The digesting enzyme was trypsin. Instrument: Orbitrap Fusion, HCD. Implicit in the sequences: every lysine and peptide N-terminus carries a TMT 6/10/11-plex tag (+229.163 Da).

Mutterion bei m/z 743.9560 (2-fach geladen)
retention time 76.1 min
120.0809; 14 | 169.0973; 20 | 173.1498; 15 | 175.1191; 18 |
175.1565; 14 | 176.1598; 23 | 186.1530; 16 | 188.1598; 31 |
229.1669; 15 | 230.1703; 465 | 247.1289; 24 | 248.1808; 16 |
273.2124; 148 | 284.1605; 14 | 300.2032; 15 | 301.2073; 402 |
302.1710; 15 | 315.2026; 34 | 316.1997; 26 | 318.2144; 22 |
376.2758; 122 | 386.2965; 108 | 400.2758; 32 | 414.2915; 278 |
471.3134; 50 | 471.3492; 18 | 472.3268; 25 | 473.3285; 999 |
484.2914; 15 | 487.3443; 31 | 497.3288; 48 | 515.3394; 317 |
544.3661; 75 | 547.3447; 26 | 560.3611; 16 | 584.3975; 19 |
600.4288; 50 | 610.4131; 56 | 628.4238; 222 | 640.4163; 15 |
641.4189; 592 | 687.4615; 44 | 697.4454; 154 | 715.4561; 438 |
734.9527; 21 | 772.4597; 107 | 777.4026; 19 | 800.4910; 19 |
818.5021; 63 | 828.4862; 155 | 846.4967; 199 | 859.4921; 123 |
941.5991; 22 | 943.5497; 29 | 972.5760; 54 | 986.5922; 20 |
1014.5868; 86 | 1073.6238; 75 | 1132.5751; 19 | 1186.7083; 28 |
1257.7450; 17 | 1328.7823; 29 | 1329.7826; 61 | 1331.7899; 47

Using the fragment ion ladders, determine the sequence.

The precursor ion (m/z 743.9560, charge 2+) has a neutral mass of 1485.897 Da.

y ions, from the C-terminus, starting at water plus a proton (19.018):
y1 376.2758: +357.2580 = K(+229.16)
y2 473.3285: +97.0527 = P
y3 544.3661: +71.0376 = A
y4 641.4189: +97.0528 = P
y5 772.4597: +131.0408 = M
y6 859.4921: +87.0324 = S
y7 972.5760: +113.0839 = L/I
y8 1073.6238: +101.0478 = T
y9 1186.7083: +113.0845 = L/I
Last y ion to whole peptide (MH+): 300.20 = A with the terminal +229.16

b ions read from the N-terminal end; the starting point is a proton (1.007):
b1 301.2073: +300.2000 = A with the terminal +229.16
b2 414.2915: +113.0842 = L/I
b3 515.3394: +101.0479 = T
b4 628.4238: +113.0844 = L/I
b5 715.4561: +87.0323 = S
b6 846.4967: +131.0406 = M
b7 943.5497: +97.0530 = P
b8 1014.5868: +71.0371 = A
Between the last b ion and the whole peptide (MH+ - H2O): 454.31 = a gap that fits K(+229.16) + P (order open)

The peptide assignment is AITLSMPAPK, for which the calculated mass is 1485.899 Da. Note that the steps do not separate L from I.

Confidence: confident
Fragment ions:
y1 376.2758
y2 473.3285
y3 544.3661
y4 641.4189
y5 772.4597
y6 859.4921
y7 972.5760
y8 1073.6238
y9 1186.7083
b1 301.2073
b2 414.2915
b3 515.3394
b4 628.4238
b5 715.4561
b6 846.4967
b7 943.5497
b8 1014.5868
b3-H2O 497.3288
b4-H2O 610.4131
b5-H2O 697.4454
b6-H2O 828.4862
a1 273.2124
a2 386.2965
a3 487.3443
a4 600.4288
a5 687.4615
a6 818.5021
a8 986.5922
p-H2O^2+ 734.9527
PA internal 169.0973
TLS-H2O internal 284.1605
TLS internal 302.1710
tag ion 230.1703